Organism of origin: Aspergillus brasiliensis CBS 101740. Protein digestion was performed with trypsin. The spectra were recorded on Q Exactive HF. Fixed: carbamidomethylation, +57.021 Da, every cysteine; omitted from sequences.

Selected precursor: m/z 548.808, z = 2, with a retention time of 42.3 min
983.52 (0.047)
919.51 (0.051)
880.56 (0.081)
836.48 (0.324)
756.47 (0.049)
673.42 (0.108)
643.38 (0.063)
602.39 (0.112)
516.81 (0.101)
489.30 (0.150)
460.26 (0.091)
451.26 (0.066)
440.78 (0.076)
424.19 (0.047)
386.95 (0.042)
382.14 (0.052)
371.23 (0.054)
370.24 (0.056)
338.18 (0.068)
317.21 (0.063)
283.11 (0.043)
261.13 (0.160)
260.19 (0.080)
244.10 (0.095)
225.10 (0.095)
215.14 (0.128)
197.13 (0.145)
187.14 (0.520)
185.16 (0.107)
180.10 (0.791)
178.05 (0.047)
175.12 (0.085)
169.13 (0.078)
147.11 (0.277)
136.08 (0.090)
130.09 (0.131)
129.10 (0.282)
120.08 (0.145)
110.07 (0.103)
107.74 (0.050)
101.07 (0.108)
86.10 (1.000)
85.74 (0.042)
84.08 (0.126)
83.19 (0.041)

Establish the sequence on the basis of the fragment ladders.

Precursor neutral mass is 1095.601 Da (m/z 548.808, charge state 2+).

y ladder, read from the C-terminal end, beginning with water plus a proton (19.018):
y1 147.11: +128.09 = K
y2 260.19: +113.08 = L/I
y4 489.30: +229.11 = a gap consistent with Q + T
y5 602.39: +113.09 = L/I
y6 673.42: +71.03 = A
y7 836.48: +163.06 = Y
y8 983.52: +147.04 = M(+15.99)
Subtract the last y ion from the whole peptide (MH+): 113.09 = L/I

Take a proton (1.007) as the start and read the b series from the N-terminus:
b2 261.13: +260.12 = a gap consistent with L/I + M(+15.99), or P + Y
b3 424.19: +163.06 = Y

Combined: LM[Oxidation]YAL[gap 229.11]LK. These steps give only the mass of each gap. L = Leu or Ile.

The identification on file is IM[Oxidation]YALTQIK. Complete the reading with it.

The gap of 229.11 is TQ, calculated 229.106.
Peptide mass: 1095.600 Da (calculated).

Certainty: confident, 99%
Annotated peaks: imm(K-NH3) = 84.08; imm(L/I) = 86.10; imm(Q) = 101.07; y1-H2O = 129.10; y1-NH3 = 130.09; imm(Y) = 136.08; y1 = 147.11; b2-CH4SO = 197.13; y2 = 260.19; b2 = 261.13; y3-H2O = 370.24; y3-NH3 = 371.23; b3 = 424.19; y4 = 489.30; precursor-CH4SO++ = 516.81; y5 = 602.39; y6 = 673.42; y7 = 836.48; y8 = 983.52